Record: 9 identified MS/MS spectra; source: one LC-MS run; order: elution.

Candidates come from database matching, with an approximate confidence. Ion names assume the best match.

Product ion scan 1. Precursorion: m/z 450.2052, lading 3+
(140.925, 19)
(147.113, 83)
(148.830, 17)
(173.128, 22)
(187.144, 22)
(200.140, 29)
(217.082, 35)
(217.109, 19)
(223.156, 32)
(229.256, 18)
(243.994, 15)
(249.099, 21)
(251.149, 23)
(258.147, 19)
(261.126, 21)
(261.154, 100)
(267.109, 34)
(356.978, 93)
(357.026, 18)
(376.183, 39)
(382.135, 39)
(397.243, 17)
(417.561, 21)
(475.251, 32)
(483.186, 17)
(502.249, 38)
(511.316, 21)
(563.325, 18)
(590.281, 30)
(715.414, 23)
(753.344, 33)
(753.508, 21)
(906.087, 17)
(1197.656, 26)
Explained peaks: 147.11: y1 +K | 261.15: y3 +GG | 376.18: y4 +D | 475.25: y5 +V | 590.28: y6 +D | 753.34: y7 +Y | 502.25: y9(2+) +HL | 217.08: b2 +TD | 483.19: b4 +EH | 382.14: int. DEH
Best candidate: TDEHLYDVDGGK, 0.99
PTMs: none
Backbone bonds with an ion: 9 of 11

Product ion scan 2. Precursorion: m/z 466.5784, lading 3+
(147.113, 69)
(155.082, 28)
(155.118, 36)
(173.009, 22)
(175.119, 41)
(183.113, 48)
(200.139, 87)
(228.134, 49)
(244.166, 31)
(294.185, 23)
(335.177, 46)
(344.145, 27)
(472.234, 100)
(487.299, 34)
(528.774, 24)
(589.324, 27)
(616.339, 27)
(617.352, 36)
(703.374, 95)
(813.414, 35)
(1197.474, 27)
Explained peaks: 147.11: y1 +K | 335.18: y3 +GM | 472.23: b4 | 813.41: b7 +LNN | 344.15: int. DDL
Best candidate: IKDDLNNIHGMK, 0.90
PTMs: none
Backbone bonds with an ion: 4 of 11

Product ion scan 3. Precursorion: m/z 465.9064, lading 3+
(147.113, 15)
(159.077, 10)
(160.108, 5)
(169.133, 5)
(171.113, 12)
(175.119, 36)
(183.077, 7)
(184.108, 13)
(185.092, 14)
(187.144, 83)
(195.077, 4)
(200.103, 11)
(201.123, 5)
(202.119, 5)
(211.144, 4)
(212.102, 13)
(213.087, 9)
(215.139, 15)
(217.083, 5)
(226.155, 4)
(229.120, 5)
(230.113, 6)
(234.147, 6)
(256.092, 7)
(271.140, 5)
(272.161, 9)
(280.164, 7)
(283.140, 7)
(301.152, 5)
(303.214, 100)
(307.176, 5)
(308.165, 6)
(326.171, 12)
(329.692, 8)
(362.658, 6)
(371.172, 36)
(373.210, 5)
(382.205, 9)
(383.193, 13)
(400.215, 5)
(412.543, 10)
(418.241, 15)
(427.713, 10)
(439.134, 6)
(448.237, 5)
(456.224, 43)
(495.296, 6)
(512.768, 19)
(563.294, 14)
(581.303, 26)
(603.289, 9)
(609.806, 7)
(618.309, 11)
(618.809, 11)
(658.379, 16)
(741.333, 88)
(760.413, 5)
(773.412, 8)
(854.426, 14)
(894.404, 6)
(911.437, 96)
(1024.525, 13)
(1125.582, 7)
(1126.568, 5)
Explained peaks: 175.12: y1 +R | 303.21: y2 +K | 418.24: y3 +D | 581.30: y4 +Y | 741.33: y5 +C[+57.0215] | 371.17: y5(2+) | 854.43: y6 +I | 427.71: y6(2+) | 911.44: y7 +G | 456.22: y7(2+) | 1024.53: y8 +I | 512.77: y8(2+) | 1125.58: y9 +T | 563.29: y9(2+) | 271.14: b3 +AAQ | 362.66: y5-17(2+) | 894.40: y7-17 | 618.31: y10-18(2+) | 618.81: y10-17(2+) | 171.11: int. IG | 187.14: int. TI-28 | 200.10: int. AQ | 202.12: int. QT-28 | 212.10: int. QT-18 | 215.14: int. TI | 230.11: int. QT | 272.16: int. TIG | 283.14: int. AQT-18 | 301.15: int. AQT
Best candidate: AAQTIGIC[+57.0215]YDKR, 0.99
PTMs: carbamidomethylation on C8
Backbone bonds with an ion: 9 of 11

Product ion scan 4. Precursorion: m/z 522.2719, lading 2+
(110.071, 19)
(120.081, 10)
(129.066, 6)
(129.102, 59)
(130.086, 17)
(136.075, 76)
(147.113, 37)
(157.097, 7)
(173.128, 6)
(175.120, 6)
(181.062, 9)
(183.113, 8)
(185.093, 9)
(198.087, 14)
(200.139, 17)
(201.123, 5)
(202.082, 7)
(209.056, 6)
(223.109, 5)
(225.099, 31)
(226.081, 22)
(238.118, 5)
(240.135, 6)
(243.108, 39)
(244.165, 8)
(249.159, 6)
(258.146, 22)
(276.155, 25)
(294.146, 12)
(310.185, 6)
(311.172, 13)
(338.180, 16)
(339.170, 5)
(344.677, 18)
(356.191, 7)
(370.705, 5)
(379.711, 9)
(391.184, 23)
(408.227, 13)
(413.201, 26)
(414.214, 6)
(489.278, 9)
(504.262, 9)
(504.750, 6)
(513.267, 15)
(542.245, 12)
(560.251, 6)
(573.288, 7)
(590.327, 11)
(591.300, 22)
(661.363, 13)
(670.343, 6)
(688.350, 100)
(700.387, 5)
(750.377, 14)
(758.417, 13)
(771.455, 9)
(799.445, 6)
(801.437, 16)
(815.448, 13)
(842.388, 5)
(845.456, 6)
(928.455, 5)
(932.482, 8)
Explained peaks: 147.11: y1 +K | 276.16: y2 +E | 391.18: y3 +D | 504.26: y4 +I | 591.30: y5 +S | 688.35: y6 +P | 344.68: y6(2+) | 801.44: y7 +I | 243.11: b2 +QN | 356.19: b3 +I | 129.10: y1-18 | 130.09: y1-17 | 258.15: y2-18 | 573.29: y5-18 | 670.34: y6-18 | 225.10: b2-18 | 226.08: b2-17 | 338.18: b3-18 | 339.17: b3-17 | 750.38: b7-18 | 513.27: p-18(2+) | 157.10: int. PS-28 | 173.13: int. SI-28 | 183.11: int. SI-18 | 185.09: int. PS | 201.12: int. SI | 413.20: int. PSID | 542.25: int. PSIDE
Best candidate: QNIPSIDEK, 0.99
PTMs: none
Backbone bonds with an ion: 7 of 8

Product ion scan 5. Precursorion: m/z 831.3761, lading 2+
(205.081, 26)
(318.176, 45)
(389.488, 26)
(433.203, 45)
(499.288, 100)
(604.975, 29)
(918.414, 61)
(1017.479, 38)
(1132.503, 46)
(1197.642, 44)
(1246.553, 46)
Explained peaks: 318.18: y3 +NGK | 433.20: y4 +D | 918.41: y8 | 1017.48: y9 +V | 1132.50: y10 +D | 1246.55: y11 +N
Best candidate: VGMQNDVEENLDNGK, 0.90
PTMs: none
Backbone bonds with an ion: 6 of 14

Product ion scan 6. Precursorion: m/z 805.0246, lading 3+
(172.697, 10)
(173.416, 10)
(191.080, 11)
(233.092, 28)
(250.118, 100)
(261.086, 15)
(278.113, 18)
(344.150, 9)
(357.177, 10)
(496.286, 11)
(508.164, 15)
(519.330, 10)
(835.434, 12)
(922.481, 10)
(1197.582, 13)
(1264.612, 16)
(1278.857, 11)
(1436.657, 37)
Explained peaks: 519.33: y4 | 835.43: y7 +SND | 922.48: y8 +S | 1264.61: y11 +NNN | 1436.66: y13 +GD | 278.11: b2 +NY | 508.16: b4 +DD | 261.09: b2-17 | 250.12: a2 | 357.18: int. IEN
Best candidate: NYDDIENLGDNNNSSNDMLKK, 0.90
PTMs: none
Backbone bonds with an ion: 7 of 20

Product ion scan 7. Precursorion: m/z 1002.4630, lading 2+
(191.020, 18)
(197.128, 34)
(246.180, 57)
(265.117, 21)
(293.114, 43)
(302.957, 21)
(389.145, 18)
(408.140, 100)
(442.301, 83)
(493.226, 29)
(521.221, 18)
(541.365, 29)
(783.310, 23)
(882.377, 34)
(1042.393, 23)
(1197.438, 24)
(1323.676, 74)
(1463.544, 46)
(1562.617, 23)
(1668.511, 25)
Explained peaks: 246.18: y2 +VK | 442.30: y4 +PV | 541.37: y5 +V | 1323.68: y12 | 293.11: b2 +YE | 408.14: b3 +D | 521.22: b4 +I | 1463.54: b12 | 1562.62: b13 +V | 265.12: a2 | 493.23: a4 | 197.13: int. VP | 389.15: int. DIC[+57.0215]
Best candidate: YEDIC[+57.0215]PTSHNMDVPVVK, 0.90
PTMs: carbamidomethylation on C5
Backbone bonds with an ion: 7 of 16

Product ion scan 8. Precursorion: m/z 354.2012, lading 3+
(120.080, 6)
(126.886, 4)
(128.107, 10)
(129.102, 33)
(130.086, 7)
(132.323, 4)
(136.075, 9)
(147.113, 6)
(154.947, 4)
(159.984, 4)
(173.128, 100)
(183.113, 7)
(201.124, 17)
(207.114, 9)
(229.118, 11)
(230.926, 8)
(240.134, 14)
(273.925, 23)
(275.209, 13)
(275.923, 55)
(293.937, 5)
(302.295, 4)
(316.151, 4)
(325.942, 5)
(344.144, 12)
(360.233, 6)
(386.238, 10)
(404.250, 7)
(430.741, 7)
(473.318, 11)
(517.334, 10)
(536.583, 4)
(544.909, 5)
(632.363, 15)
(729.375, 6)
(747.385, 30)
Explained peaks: 147.11: y1 +K | 275.21: y2 +K | 404.25: y3 +E | 517.33: y4 +I | 632.36: y5 +D | 747.39: y6 +D | 430.74: y7(2+) +L | 201.12: b2 +SI | 129.10: y1-18 | 130.09: y1-17 | 386.24: y3-18 | 729.38: y6-18 | 183.11: b2-18 | 173.13: a2 | 229.12: int. LD | 344.14: int. LDD
Best candidate: SILDDIEKK, 0.99
PTMs: none
Backbone bonds with an ion: 7 of 8

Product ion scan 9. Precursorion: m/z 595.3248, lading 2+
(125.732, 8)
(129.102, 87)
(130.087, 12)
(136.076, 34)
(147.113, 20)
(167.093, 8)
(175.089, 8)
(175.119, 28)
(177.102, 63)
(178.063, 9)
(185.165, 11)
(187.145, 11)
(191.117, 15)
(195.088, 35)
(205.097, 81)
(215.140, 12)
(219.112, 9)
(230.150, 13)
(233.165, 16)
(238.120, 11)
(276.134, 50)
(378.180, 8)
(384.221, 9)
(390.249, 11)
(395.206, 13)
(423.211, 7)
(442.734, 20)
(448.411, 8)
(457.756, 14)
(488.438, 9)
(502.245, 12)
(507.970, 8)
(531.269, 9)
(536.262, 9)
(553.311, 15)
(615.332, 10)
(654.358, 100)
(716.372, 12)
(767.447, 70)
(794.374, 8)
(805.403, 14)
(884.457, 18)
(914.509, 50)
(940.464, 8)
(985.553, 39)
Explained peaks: 175.12: y1 +R | 390.25: y3 +SK | 553.31: y4 +Y | 654.36: y5 +T | 767.45: y6 +I | 384.22: y6(2+) | 914.51: y7 +F | 457.76: y7(2+) | 985.55: y8 +A | 205.10: b2 +GF | 276.13: b3 +A | 423.21: b4 +F | 177.10: a2 | 395.21: a4 | 187.15: int. IT-28 | 191.12: int. FA-28 | 215.14: int. IT | 219.11: int. FA | 136.08: imm(Y)
Best candidate: GFAFITYSKR, 0.90
PTMs: none
Backbone bonds with an ion: 7 of 9

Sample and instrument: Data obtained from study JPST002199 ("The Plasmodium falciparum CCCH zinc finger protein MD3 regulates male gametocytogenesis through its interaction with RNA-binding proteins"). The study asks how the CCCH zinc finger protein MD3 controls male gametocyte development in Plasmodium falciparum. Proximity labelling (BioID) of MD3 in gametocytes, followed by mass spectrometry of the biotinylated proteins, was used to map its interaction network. Recorded for this sample: organism: Plasmodium falciparum. Digestion was done with trypsin. Precursors were fragmented using HCD.